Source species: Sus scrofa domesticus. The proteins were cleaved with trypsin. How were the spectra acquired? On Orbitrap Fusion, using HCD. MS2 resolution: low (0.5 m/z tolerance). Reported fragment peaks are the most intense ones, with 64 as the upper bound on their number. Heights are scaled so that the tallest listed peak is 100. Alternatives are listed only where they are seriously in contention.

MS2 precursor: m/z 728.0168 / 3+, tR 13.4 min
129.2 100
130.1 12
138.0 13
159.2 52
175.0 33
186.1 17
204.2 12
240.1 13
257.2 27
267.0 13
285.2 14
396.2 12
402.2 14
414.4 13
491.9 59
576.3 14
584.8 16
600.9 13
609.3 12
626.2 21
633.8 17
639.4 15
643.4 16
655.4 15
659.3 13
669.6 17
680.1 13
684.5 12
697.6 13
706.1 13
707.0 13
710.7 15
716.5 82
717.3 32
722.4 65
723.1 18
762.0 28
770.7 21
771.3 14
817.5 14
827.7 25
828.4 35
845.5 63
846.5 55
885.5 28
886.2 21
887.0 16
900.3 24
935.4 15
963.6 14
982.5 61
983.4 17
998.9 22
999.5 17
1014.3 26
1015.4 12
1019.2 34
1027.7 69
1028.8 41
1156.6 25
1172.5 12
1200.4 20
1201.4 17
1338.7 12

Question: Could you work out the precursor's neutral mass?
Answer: (m/z − 1.00728) × 3 = 2181.029 Da.

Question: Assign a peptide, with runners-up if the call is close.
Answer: KGAGVDDQENWHEGKENIR (0.99)

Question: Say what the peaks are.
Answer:
175.0,y1
402.2,y3
659.3,y5
716.5,y6
845.5,y7
982.5,y8
491.9,y8 2+
770.7,y12 2+
885.5,y14 2+
935.4,y15 2+
963.6,y16 2+
998.9,y17 2+
1027.7,y18 2+
186.1,b2
257.2,b3
129.2,b3 2+
643.4,b7
771.3,b8
900.3,b9
1200.4,b11
600.9,b11 2+
669.6,b12 2+
240.1,b3-NH3
396.2,b5-NH3
817.5,b15-H2O 2+
722.4,precursor-H2O 3+
159.2,W immonium
717.3,y6 M+1
983.4,y8 M+1
1201.4,b11 M+1

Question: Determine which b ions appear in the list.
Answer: b2, b3, b7, b8, b9, b11 and b12.

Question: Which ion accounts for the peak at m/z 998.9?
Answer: The peak at m/z 998.9 belongs to y17 2+, i.e. the last 17 residues (AGVDDQENWHEGKENIR), charge 2+.

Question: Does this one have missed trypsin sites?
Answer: 2 (after K1 and K15).